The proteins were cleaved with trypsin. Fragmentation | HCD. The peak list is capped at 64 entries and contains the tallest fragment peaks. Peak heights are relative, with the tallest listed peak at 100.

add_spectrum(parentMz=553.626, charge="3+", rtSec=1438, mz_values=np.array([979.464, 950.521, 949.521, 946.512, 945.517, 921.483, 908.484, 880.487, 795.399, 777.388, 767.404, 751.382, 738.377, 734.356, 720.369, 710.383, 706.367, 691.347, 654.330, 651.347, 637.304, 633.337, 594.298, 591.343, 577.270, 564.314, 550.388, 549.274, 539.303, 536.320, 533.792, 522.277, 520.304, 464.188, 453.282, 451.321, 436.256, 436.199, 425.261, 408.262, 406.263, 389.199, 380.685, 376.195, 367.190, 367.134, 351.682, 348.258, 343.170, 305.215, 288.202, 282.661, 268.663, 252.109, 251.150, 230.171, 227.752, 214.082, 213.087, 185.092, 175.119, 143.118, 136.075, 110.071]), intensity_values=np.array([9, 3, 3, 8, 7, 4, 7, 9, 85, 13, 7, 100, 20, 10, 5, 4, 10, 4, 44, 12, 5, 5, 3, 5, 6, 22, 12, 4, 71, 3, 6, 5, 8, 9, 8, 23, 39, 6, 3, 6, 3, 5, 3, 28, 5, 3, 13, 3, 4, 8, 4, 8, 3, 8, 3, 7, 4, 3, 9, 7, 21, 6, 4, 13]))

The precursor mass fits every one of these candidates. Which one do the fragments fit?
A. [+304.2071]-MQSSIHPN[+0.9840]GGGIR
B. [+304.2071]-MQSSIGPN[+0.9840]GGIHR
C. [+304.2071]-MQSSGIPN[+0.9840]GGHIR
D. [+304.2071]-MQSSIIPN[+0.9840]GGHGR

Chosen: C ([+304.2071]-MQSSGIPN[+0.9840]GGHIR). Matched b and y ions: 7 for A, 12 for B, 14 for C and 6 for D.

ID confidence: almost certain, 99%
Matched peaks:
110.071  Imm-H
175.119  y1
185.092  int(PN[+0.9840]-CO)
213.087  int(PN[+0.9840])
251.150  int(HI)
252.109  int(GGH)
288.202  y2
305.215  tag ion
367.134  int(N[+0.9840]GGH)
376.195  y7++
408.262  a1
425.261  y3
436.256  b1
464.188  int(PN[+0.9840]GGH)
522.277  y5-NH3
536.320  a2
539.303  y5
564.314  b2
577.270  int(PN[+0.9840]GGHI)
633.337  b3-H2O
637.304  y6-NH3
651.347  b3
654.330  y6
710.383  a4
720.369  b4-H2O
734.356  y7-NH3
738.377  b4
751.382  y7
767.404  a5
777.388  b5-H2O
795.399  b5
880.487  a6
908.484  b6
921.483  y9